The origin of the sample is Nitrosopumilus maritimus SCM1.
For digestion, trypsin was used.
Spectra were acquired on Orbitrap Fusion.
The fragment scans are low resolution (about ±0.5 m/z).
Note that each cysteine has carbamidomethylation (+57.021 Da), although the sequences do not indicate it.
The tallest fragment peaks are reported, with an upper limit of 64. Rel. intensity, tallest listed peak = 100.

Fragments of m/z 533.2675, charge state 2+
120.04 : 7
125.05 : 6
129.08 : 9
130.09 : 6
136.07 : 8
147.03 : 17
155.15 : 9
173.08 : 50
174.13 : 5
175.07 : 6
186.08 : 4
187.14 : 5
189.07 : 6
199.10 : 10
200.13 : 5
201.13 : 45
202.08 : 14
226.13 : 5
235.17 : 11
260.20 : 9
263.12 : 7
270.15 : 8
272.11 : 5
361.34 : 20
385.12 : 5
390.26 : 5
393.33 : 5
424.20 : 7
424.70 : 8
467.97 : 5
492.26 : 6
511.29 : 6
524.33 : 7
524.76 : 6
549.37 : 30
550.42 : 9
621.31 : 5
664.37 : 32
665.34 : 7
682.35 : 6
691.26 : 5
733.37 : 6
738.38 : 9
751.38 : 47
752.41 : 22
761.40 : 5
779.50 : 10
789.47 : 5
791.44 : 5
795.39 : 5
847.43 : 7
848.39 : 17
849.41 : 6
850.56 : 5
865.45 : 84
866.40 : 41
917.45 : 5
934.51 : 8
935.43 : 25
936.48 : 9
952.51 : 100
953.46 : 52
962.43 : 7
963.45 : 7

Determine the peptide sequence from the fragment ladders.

Converting the precursor at m/z 533.2675 (2+) to neutral mass gives 1064.520 Da.

Stepping through the y ions from the C-terminus, beginning from water plus a proton (19.018):
y1 147.03: +128.01 = K/Q
y2 260.20: +113.17 = L/I
y3 361.34: +101.14 = T
y4 492.26: +130.92 = M
y5 549.37: +57.11 = G
y6 664.37: +115.00 = D
y7 751.38: +87.01 = S
y8 865.45: +114.07 = N
y9 952.51: +87.06 = S
Intact peptide (MH+) less the final y ion: 113.02 = L/I

LSNSDGMTLK is the matched peptide, and its calculated mass is 1064.517 Da. Note that the steps do not separate L from I or K from Q.

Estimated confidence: 0.99
Fragment assignments: {"y1-H2O": 129.08, "y1": 147.03, "a2": 173.08, "b2": 201.13, "y2": 260.20, "y3": 361.34, "b4-NH3": 385.12, "y4": 492.26, "precursor-H2O++": 524.33, "y5": 549.37, "y5 isotope": 550.42, "y6": 664.37, "y6 isotope": 665.34, "y7-H2O": 733.37, "y7": 751.38, "y7 isotope": 752.41, "y8-H2O": 847.43, "y8-NH3": 848.39, "y8-NH3 isotope": 849.41, "y8": 865.45, "y8 isotope": 866.40, "y9-H2O": 934.51, "y9-NH3": 935.43, "y9-NH3 isotope": 936.48, "y9": 952.51, "y9 isotope": 953.46}